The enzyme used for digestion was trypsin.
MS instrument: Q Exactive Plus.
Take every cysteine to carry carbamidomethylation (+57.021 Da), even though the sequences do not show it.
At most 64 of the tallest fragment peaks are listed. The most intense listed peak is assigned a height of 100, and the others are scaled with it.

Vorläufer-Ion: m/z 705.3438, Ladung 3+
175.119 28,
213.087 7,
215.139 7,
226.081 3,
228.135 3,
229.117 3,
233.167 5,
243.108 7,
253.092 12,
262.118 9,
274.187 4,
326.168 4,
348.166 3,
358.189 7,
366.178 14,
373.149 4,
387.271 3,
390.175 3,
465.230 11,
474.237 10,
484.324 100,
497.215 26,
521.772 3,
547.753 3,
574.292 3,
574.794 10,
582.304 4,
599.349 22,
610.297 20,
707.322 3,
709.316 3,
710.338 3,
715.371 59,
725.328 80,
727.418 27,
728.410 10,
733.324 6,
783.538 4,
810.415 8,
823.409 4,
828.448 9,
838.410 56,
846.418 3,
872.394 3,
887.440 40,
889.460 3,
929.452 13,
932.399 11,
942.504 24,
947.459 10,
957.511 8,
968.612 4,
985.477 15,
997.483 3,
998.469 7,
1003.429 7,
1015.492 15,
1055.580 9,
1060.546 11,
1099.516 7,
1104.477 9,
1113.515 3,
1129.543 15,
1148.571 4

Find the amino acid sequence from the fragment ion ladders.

In neutral form, the 3+ precursor at m/z 705.3438 has a mass of 2113.010 Da.

Here is the y series, read from the C-terminus and starting from water plus a proton (19.018):
y1 175.119: +156.101 = R
y2 274.187: +99.068 = V
y3 387.271: +113.084 = L/I
y4 484.324: +97.053 = P
y5 599.349: +115.025 = D
y6 727.418: +128.069 = Q
y7 887.440: +160.022 = C(+57.02)
y8 1015.492: +128.052 = Q
y9 1129.543: +114.051 = N
From the last y ion to the intact peptide (MH+): 984.47 = a gap, not read here

With a proton (1.007) as the starting point, the b ladder from the N-terminus reads:
b2 253.092: +252.085 = a gap that may be D + H (this step gives no order)
b3 366.178: +113.086 = L/I
b4 497.215: +131.037 = M
b5 610.297: +113.082 = L/I
b6 725.328: +115.031 = D
b7 838.410: +113.082 = L/I
b8 985.477: +147.067 = F
b9 1099.516: +114.039 = N

The steps fix [252.085 Da]LMLDLFNQCQDPLVR, where a mass stands for residues that they leave open. Read L as L or I.

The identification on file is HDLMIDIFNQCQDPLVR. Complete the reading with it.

HD accounts for the 252.085 gap (calc. 252.086).
Whole peptide: calculated 2113.008 Da, measured 2113.010.

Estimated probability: 99%
Ion assignments: y1 at 175.119; y2 at 274.187; y3 at 387.271; y4 at 484.324; y5 at 599.349; y6 at 727.418; y7 at 887.440; y8 at 1015.492; y9 at 1129.543; b2 at 253.092; b3 at 366.178; b4 at 497.215; b5 at 610.297; b6 at 725.328; b7 at 838.410; b8 at 985.477; b9 at 1099.516; y8-H2O at 997.483; y8-NH3 at 998.469; b3-H2O at 348.166; b6-H2O at 707.322; a5 at 582.304; a7 at 810.415; int DP at 213.087; int DL at 229.117; int NQ at 243.108; int FN at 262.118; int DPL at 326.168; int FNQ at 390.175
Likely interfering peptide: KCPFEAITIINLPSNLER, 3+, precursor 705.71. Ions: y6 at 715.371; b7 at 846.418; y8 at 942.504; b8 at 947.459; y9 at 1055.580; b9 at 1060.546